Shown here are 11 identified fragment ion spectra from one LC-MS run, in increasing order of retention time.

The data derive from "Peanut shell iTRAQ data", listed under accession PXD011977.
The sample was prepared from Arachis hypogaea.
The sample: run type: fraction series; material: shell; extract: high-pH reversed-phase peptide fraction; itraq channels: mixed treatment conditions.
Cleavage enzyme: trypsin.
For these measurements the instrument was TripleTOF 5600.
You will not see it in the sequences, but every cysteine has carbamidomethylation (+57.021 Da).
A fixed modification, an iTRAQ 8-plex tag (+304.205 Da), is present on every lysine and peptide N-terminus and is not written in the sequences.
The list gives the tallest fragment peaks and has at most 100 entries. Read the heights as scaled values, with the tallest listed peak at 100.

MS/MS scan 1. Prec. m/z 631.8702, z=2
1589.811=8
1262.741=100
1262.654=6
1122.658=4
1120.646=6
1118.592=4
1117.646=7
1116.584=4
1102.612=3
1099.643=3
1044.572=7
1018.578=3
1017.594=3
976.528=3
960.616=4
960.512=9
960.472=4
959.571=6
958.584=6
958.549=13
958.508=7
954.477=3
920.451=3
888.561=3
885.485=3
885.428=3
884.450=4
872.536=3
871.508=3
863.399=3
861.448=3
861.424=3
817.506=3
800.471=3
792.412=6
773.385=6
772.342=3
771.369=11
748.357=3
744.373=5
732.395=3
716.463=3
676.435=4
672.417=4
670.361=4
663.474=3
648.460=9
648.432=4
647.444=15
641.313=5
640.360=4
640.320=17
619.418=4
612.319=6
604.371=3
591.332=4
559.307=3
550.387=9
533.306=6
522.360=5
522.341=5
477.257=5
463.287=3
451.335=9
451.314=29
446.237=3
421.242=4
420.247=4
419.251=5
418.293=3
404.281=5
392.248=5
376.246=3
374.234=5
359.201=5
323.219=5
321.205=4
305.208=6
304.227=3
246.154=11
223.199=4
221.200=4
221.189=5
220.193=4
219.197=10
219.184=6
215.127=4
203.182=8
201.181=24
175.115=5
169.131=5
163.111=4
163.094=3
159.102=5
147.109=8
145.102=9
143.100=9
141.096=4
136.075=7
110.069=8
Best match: SAQLLAEAR
Match confidence: 90%
Peaks accounted for: 246.154 (y2), 392.248 (b1), 446.237 (y4), 463.287 (b2), 591.332 (b3), 672.417 (y6), 800.471 (y7), 817.506 (b5), 871.508 (y8), 888.561 (b6), 1017.594 (b7), 1262.741 (p)

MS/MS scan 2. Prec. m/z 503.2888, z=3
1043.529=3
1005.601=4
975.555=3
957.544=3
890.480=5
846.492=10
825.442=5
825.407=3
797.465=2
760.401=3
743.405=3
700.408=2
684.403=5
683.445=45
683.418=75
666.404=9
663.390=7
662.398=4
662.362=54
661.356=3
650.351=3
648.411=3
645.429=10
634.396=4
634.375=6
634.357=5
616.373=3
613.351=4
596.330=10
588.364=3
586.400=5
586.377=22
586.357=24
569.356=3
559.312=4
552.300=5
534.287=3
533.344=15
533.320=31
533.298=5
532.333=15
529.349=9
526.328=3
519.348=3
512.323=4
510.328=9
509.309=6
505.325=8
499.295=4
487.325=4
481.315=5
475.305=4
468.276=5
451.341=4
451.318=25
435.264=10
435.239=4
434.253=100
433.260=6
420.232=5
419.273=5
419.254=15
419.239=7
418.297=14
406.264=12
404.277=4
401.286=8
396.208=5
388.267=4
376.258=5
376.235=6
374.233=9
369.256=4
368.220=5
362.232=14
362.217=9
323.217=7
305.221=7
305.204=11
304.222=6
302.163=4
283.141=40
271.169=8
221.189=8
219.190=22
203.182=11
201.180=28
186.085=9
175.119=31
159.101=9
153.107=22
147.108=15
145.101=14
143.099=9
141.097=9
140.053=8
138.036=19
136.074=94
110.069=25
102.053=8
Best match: EVEYPGQILR
Match confidence: 99%
Peaks accounted for: 102.053 (immonium E), 136.074 (immonium Y), 175.119 (y1), 283.141 (int. PGQ), 401.286 (y3), 406.264 (a1), 434.253 (b1), 505.325 (a2), 509.309 (int. PGQIL), 512.323 (y4-NH3), 529.349 (y4), 533.320 (b2), 586.377 (y5), 634.375 (a3), 662.362 (b3), 666.404 (y6-NH3), 683.418 (y6), 825.442 (b4), 846.492 (y7)

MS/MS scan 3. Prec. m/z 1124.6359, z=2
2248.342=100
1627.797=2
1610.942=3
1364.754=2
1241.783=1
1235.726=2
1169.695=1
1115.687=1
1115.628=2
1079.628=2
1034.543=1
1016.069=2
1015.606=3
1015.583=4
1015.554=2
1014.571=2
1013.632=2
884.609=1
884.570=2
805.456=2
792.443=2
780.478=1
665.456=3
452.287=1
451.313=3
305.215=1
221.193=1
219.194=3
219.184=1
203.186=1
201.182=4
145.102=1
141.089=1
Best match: FKEGVAVEDLTK
Match confidence: 90%
Peaks accounted for: 305.215 (tag ion), 451.313 (y1), 452.287 (b1), 665.456 (y3), 780.478 (y4), 792.443 (b9²⁺), 884.570 (b2), 1013.632 (b3), 1079.628 (y7), 1169.695 (b5), 1235.726 (y9), 1364.754 (y10), 2248.342 (p)

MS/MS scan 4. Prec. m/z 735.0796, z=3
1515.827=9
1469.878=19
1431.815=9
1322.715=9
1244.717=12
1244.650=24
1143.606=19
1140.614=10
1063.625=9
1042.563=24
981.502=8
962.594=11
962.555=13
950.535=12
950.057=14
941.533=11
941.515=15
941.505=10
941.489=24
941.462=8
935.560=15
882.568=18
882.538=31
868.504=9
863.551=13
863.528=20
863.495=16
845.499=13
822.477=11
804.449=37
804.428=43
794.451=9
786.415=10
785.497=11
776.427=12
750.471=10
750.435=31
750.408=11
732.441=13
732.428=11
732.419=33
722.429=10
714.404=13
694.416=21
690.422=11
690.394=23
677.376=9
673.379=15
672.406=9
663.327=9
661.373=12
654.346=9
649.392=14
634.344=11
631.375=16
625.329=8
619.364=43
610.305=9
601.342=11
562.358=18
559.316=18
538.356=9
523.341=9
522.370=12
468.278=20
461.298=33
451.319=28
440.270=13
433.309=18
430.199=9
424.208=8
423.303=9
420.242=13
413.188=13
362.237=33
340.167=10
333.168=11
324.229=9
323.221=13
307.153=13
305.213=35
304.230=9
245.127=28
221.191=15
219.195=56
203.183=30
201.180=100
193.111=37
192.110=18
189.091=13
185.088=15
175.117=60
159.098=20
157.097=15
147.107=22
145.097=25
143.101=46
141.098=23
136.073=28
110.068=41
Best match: YYKEEPILVVADR
Match confidence: 90%
Peaks accounted for: 136.073 (immonium Y), 175.117 (y1), 305.213 (tag ion), 468.278 (b1), 559.316 (y5), 661.373 (b5²⁺), 672.406 (y6), 785.497 (y7), 863.495 (b9-H2O²⁺), 868.504 (y12²⁺), 882.538 (y8), 1063.625 (b3), 1140.614 (y10)

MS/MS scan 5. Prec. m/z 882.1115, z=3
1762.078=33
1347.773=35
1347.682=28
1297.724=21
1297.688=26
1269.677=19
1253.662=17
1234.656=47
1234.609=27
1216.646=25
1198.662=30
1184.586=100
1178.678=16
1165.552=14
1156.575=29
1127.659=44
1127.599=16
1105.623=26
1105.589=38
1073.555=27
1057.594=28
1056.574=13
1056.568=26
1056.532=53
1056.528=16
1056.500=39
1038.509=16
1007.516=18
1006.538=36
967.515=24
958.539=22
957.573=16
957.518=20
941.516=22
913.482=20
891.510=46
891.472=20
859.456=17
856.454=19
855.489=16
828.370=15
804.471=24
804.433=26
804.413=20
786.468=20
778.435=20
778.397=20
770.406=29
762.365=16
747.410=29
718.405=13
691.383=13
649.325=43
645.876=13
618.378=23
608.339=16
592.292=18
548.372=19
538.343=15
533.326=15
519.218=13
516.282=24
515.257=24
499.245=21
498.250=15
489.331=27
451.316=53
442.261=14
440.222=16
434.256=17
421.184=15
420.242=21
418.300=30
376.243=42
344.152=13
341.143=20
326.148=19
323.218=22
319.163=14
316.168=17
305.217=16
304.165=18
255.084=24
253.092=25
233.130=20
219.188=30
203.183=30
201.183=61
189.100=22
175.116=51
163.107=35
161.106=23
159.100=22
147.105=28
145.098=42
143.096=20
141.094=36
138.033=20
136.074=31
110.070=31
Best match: ALEEGHDQLLEVDLSTNSITR
Match confidence: 99%
Peaks accounted for: 110.070 (immonium H), 175.116 (y1), 376.243 (b1), 489.331 (b2), 618.378 (b3), 649.325 (b9²⁺), 691.383 (y6), 747.410 (b4), 770.406 (b11²⁺), 778.397 (y7), 804.433 (b5), 891.472 (y8), 941.516 (b6), 1038.509 (b7-H2O), 1056.528 (b7), 1105.589 (y10), 1156.575 (a8), 1184.586 (b8), 1234.609 (y11), 1297.688 (b9), 1347.682 (y12)

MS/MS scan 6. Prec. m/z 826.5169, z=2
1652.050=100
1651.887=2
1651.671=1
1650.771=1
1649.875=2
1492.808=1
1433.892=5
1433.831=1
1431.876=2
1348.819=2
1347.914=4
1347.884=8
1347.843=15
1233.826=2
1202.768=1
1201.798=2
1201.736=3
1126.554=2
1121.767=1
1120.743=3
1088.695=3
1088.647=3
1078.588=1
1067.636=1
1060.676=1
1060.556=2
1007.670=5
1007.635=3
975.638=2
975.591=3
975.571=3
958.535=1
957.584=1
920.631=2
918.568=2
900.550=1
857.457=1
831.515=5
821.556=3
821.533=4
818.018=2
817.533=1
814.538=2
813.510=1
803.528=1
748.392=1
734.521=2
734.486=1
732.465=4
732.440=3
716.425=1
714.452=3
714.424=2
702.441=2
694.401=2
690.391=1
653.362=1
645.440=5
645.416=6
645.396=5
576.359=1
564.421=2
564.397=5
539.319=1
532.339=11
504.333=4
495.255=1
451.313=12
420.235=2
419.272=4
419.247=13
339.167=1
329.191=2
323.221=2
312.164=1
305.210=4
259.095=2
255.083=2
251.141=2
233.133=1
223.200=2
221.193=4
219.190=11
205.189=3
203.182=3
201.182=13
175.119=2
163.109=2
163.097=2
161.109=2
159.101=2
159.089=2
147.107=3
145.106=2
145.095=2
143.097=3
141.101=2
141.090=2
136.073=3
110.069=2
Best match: NLLSVSGILK
Match confidence: 99%
Peaks accounted for: 305.210 (tag ion), 419.247 (b1), 451.313 (y1), 504.333 (y7²⁺), 532.339 (b2), 564.397 (y2), 645.416 (b3), 714.452 (b4-H2O), 732.465 (b4), 734.521 (y4), 803.528 (y5-H2O), 813.510 (b5-H2O), 817.533 (p-H2O²⁺), 818.018 (p-NH3²⁺), 821.533 (y5), 831.515 (b5), 900.550 (b6-H2O), 918.568 (b6), 957.584 (b7-H2O), 958.535 (b7-NH3), 975.571 (b7), 1007.635 (y7), 1088.647 (b8), 1120.743 (y8), 1201.736 (b9), 1233.826 (y9), 1652.050 (p)

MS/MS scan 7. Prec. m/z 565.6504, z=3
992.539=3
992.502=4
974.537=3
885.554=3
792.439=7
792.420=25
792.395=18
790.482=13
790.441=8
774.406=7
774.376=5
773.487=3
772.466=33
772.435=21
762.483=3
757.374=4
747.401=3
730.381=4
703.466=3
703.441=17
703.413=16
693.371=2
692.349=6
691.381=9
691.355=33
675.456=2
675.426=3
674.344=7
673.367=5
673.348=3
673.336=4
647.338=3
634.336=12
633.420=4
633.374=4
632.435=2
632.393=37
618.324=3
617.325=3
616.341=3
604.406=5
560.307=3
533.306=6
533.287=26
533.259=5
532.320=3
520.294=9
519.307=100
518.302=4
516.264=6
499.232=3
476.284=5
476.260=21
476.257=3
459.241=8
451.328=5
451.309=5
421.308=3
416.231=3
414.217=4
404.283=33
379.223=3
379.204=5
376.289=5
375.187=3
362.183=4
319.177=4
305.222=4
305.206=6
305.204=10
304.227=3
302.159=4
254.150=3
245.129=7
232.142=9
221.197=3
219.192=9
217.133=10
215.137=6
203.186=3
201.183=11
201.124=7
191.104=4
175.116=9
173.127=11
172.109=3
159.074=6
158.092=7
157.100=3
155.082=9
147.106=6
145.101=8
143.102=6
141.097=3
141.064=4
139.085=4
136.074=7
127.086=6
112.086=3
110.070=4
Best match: VDLASLTGTGPFGR
Match confidence: 99%
Peaks accounted for: 112.086 (immonium R-NH3), 127.086 (int. GP-CO), 155.082 (int. GP), 158.092 (y1-NH3), 173.127 (int. SL-CO), 175.116 (y1), 201.124 (int. SL), 215.137 (int. LT), 217.133 (int. PF-CO), 232.142 (y2), 245.129 (int. PF), 362.183 (y3-NH3), 376.289 (a1), 379.204 (y3), 404.283 (b1), 459.241 (y4-NH3), 476.260 (y4), 516.264 (y5-NH3), 519.307 (b2), 533.287 (y5), 604.406 (a3), 632.393 (b3), 634.336 (y6), 673.336 (y7-H2O), 691.355 (y7), 703.441 (b4), 772.466 (b5-H2O), 774.376 (y8-H2O), 792.395 (y8), 992.502 (y10)

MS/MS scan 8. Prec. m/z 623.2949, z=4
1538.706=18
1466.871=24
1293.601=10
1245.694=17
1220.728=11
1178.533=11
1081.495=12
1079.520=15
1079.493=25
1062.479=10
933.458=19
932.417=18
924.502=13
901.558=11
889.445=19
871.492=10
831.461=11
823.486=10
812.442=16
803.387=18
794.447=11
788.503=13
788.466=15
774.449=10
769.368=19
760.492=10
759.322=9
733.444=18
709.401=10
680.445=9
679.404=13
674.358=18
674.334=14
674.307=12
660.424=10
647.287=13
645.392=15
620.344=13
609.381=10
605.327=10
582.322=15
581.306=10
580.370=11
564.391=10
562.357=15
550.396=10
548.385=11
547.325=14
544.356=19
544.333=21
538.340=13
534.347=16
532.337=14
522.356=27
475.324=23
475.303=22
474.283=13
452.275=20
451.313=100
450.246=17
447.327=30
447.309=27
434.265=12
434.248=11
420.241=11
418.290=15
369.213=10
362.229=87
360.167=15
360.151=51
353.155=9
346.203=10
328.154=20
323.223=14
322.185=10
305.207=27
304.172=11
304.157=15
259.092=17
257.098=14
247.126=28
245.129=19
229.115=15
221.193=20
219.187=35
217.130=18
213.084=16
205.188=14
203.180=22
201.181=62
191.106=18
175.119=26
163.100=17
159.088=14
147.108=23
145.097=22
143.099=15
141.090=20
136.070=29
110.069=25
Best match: GISM(+15.99)EDPFDVFEESHQFR
Match confidence: 99%
Peaks accounted for: 110.069 (immonium H), 175.119 (y1), 322.185 (y2), 353.155 (int. SHQ), 362.229 (b1), 447.327 (a2), 450.246 (y3), 475.324 (b2), 534.347 (a3), 544.333 (b3-H2O), 562.357 (b3), 645.392 (b4-CH4SO), 647.287 (y10²⁺), 674.334 (y5), 769.368 (y12²⁺), 803.387 (y6), 932.417 (y7), 1062.479 (y8-NH3), 1079.493 (y8), 1293.601 (y10)

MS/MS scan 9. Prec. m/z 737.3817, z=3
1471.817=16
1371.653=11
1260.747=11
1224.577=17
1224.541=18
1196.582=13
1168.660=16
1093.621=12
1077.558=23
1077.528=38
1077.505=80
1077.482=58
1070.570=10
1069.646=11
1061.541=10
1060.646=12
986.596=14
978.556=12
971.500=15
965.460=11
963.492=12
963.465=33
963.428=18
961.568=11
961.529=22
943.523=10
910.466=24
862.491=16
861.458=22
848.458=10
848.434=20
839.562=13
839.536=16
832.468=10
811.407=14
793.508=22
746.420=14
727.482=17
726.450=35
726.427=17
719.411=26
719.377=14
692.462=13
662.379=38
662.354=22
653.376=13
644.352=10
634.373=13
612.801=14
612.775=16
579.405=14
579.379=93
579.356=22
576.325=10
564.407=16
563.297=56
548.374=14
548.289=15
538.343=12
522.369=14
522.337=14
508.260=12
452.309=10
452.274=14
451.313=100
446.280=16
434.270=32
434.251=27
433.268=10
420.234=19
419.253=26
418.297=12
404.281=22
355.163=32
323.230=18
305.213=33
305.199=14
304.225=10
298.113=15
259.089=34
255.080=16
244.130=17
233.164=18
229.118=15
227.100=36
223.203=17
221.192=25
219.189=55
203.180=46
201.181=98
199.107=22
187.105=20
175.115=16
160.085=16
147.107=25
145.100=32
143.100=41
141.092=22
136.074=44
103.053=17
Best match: EEVGEDNFFLFGAK
Match confidence: 99%
Peaks accounted for: 305.213 (tag ion), 434.251 (b1), 451.313 (y1), 563.297 (b2), 579.379 (y3), 634.373 (a3), 644.352 (b3-H2O), 662.354 (b3), 719.377 (b4), 726.450 (y4), 839.536 (y5), 848.434 (b5), 963.465 (b6), 986.596 (y6), 1077.505 (b7), 1196.582 (a8), 1224.577 (b8), 1371.653 (b9)

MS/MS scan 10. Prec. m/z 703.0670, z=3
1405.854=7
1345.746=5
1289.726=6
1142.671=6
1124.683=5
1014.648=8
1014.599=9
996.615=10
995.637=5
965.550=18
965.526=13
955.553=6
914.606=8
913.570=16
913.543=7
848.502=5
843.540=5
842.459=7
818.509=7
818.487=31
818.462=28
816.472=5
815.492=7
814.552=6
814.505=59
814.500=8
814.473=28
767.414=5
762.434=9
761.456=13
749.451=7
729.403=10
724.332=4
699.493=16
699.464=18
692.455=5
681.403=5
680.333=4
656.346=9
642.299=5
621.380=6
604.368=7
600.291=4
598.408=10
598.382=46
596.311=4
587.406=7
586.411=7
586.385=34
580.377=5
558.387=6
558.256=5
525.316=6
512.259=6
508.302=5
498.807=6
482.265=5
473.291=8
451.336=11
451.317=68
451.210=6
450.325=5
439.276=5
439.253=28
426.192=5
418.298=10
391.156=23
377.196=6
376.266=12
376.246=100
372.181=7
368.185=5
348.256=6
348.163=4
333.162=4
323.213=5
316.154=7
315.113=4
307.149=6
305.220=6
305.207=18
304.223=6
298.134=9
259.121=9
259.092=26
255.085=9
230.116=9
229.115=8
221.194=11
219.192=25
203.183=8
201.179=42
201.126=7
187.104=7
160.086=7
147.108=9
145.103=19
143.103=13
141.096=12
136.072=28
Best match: APLIDVTQFGYFK
Match confidence: 99%
Peaks accounted for: 348.256 (a1), 376.246 (b1), 439.253 (int. PLID), 451.317 (y1), 558.387 (a3), 580.377 (y2-H2O), 586.385 (b3), 598.382 (y2), 699.464 (b4), 761.456 (y3), 814.500 (b5), 818.462 (y4), 913.570 (b6), 965.550 (y5), 996.615 (b7-H2O), 1014.599 (b7), 1124.683 (b8-H2O), 1142.671 (b8), 1289.726 (b9)

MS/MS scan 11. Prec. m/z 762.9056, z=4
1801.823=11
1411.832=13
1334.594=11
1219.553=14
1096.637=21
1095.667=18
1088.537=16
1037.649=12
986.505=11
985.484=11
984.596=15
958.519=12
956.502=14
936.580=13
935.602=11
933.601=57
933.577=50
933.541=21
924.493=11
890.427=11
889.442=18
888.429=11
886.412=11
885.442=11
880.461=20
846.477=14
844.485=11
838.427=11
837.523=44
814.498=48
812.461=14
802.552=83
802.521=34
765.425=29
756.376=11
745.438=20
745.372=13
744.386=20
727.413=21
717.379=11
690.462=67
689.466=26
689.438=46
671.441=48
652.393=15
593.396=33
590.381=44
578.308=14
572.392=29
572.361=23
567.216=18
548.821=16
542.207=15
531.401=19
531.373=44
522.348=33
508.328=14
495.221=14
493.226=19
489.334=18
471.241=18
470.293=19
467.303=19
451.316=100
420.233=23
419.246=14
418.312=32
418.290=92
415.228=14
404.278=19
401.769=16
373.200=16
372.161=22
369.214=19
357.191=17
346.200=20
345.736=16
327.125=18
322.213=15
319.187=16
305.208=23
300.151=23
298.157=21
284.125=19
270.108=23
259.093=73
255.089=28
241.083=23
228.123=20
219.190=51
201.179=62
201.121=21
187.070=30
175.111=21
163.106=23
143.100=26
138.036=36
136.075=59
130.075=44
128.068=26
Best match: IATVLMYLSDVEEGGETVFPAAK
Match confidence: 99%
Peaks accounted for: 136.075 (immonium Y), 418.290 (b1), 451.316 (y1), 489.334 (b2), 522.348 (y2), 572.361 (b3-H2O), 590.381 (b3), 593.396 (y3), 671.441 (b4-H2O), 689.438 (b4), 802.521 (b5), 837.523 (y5), 933.577 (b6), 936.580 (y6), 1037.649 (y7), 1096.637 (b7)